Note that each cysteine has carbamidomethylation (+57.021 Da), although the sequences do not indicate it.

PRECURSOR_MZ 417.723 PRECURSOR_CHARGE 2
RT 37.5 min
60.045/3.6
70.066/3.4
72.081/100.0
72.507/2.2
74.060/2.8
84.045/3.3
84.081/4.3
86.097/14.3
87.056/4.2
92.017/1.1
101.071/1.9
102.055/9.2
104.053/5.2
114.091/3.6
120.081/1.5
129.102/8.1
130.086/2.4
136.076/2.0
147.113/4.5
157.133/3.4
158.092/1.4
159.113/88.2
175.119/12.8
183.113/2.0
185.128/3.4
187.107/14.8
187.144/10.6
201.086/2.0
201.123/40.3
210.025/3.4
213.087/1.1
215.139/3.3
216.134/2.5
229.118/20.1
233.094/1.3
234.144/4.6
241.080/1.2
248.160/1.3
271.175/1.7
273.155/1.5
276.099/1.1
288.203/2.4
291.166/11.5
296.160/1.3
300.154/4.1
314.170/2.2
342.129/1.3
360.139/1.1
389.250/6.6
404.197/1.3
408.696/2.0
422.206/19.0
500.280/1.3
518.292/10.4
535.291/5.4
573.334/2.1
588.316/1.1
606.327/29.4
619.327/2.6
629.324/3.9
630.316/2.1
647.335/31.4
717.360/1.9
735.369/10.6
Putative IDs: {"VEAIMGSK": 0.99}
Modified residues: none | Calculated mass: 833.4317 Da | Intensity explained: 58% | Organism: Drosophila melanogaster
Assigned peaks:
60.045 immonium S
72.081 immonium V
84.045 immonium E-H2O
84.081 immonium K-NH3
86.097 immonium L/I
102.055 immonium E
104.053 immonium M
129.102 y1-H2O
130.086 y1-NH3
147.113 y1
157.133 AI-CO internal
185.128 AI internal
201.086 EA internal
201.123 a2
216.134 y2-H2O
229.118 b2
234.144 y2
273.155 y3-H2O
276.099 MGS internal
291.166 y3
296.160 EAI-H2O internal
300.154 b3
314.170 EAI internal
404.197 y4-H2O
422.206 y4
535.291 y5
588.316 y6-H2O
606.327 y6
717.360 y7-H2O
735.369 y7

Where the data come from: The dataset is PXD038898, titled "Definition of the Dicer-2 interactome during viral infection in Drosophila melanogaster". Sample origin: Drosophila melanogaster. Whole flies lysed, anti-GFP immunoprecipitation (uMACS), methanol/ammonium acetate precipitation, reduction-alkylation, trypsin digestion; nanoLC C18 reversed-phase, Q Exactive Plus, positive mode DDA, HCD; spectral counting. Sample conditions: material: whole adult flies; extract: anti-GFP immunoprecipitate. Cleaved with trypsin.